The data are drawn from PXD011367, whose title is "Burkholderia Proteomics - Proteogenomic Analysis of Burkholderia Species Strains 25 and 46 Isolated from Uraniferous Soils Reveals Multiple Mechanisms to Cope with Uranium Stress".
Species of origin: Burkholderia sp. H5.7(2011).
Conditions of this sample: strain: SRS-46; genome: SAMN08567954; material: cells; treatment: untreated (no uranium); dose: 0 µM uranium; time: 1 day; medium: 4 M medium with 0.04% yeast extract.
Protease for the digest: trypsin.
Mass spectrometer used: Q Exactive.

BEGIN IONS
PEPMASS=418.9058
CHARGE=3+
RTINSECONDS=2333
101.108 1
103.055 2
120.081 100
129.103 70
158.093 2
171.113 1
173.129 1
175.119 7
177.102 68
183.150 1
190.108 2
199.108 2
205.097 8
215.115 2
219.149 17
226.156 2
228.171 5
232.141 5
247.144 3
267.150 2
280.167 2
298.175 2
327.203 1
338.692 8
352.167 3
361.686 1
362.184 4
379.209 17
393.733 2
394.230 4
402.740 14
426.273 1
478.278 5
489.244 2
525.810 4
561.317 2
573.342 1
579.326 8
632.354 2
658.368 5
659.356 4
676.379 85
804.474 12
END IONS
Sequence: GFFVKPTVFGR (confidence 0.99)
Calculated mass: 1253.6921 Da
Intensity explained: 83%
Cleavages seen: 9 of 10
Fragment assignments: 120.081 -> imm. F; 676.379 -> b6; 177.102 -> a2; 219.149 -> internal FV-CO; 379.209 -> y3; 402.740 -> y7 2+; 804.474 -> y7; 579.326 -> b5; 205.097 -> b2; 338.692 -> b6 2+; 175.119 -> y1; 478.278 -> y4; 228.171 -> internal VK; 658.368 -> b6-H2O; 232.141 -> y2; 525.810 -> y9 2+; 394.230 -> y7-NH3 2+; 362.184 -> y3-NH3; 659.356 -> b6-NH3; 352.167 -> b3; 247.144 -> internal FV; 393.733 -> y7-H2O 2+; 199.108 -> internal PT; 158.093 -> y1-NH3; 298.175 -> internal PTV; 215.115 -> y2-NH3; 280.167 -> internal PTV-H2O; 190.108 -> y3 2+; 226.156 -> internal KP; 561.317 -> b5-H2O; 171.113 -> internal PT-CO; 101.108 -> imm. K; 327.203 -> internal KPT; 426.273 -> internal VKPT